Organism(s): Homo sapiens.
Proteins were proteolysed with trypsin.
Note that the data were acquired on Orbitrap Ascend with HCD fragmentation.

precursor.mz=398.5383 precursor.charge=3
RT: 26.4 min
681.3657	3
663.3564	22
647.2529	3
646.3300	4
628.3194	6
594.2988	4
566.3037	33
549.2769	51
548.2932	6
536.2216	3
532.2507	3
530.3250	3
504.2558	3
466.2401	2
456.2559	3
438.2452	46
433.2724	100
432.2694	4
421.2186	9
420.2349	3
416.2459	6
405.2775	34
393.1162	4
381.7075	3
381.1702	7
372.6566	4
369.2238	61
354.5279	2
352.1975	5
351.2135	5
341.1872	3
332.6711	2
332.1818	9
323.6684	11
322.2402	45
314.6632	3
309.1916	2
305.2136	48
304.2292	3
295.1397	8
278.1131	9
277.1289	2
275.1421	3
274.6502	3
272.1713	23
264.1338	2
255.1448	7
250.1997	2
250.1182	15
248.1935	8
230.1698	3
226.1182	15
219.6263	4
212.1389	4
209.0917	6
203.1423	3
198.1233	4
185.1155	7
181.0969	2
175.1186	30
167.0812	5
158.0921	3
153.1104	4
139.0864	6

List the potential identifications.
(+304.21)-QPQS(+79.97)PPR
Match confidence: 99%

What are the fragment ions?
b1 (433.27); y3 (369.22); whole tag (305.21); y4-H3PO4 (438.25); a1 (405.28); y5-H3PO4 (566.30); y1 (175.12); y2 (272.17); y6-H3PO4 (663.36); int(PQ) (226.12); y6-H3PO4(2+) (332.18); y6(2+) (381.17); y2-NH3 (255.14); y3(2+) (185.12); y3-NH3 (352.20); y3-H2O (351.21); y6-NH3(2+) (372.66); int(PQ-CO) (198.12); y4-H3PO4(2+) (219.63); int(PQS(+79.97)) (393.12); y1-NH3 (158.09); b2 (530.33); y4 (536.22); y5-NH3 (647.25)